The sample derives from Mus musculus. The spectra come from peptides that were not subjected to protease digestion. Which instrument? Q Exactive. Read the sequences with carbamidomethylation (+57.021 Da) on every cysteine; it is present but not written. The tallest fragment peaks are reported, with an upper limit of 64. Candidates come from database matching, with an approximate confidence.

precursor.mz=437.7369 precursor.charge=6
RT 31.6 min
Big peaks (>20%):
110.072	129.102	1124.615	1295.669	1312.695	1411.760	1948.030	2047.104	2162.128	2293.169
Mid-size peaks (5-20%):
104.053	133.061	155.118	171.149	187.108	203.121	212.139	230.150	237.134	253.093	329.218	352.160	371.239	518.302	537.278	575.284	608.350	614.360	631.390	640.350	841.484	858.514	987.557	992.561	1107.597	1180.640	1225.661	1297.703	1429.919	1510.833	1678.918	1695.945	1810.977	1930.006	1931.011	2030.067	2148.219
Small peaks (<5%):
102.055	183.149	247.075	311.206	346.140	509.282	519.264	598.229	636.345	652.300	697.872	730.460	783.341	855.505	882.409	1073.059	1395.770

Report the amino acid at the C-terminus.
Asparagine (N).

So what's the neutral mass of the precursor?
With 1.00728 as the proton mass, (m/z − 1.00728) × 6 = 2620.378 Da.

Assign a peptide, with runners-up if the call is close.
TKVMDVHDGKVVSTHEQVLRTKN, 99%

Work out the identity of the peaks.
* 102.06 = E immonium
* 104.05 = M immonium
* 110.07 = H immonium
* 133.06 = y1
* 187.11 = int. VS
* 212.14 = b2-18
* 230.15 = b2
* 237.13 = int. VH
* 247.08 = int. MD
* 253.09 = int. HD
* 311.21 = b3-18
* 329.22 = b3
* 346.14 = int. VMD
* 352.16 = int. DVH
* 371.24 = int. LRT
* 518.30 = y4
* 575.28 = b5
* 614.36 = y5-17
* 631.39 = y5
* 697.87 = y12-17^2
* 730.46 = y6
* 841.48 = y7-17
* 858.51 = y7
* 987.56 = y8
* 1073.06 = y19-17^2
* 1107.60 = y9-17
* 1124.62 = y9
* 1225.66 = y10
* 1295.67 = y11-17
* 1312.70 = y11
* 1411.76 = y12
* 1510.83 = y13
* 1678.92 = y15-17
* 1695.95 = y15
* 1810.98 = y16
* 1930.01 = y17-18
* 1931.01 = y17-17
* 1948.03 = y17
* 2030.07 = y18-17
* 2047.10 = y18
* 2162.13 = y19
* 2293.17 = y20

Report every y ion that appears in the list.
y1, y4, y5, y6, y7, y8, y9, y10, y11, y12, y13, y15, y16, y17, y18, y19 and y20.

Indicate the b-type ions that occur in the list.
b2, b3 and b5.

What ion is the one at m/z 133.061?
The identity of the m/z 133.061 peak is y1: the last residue (N), charge 1+.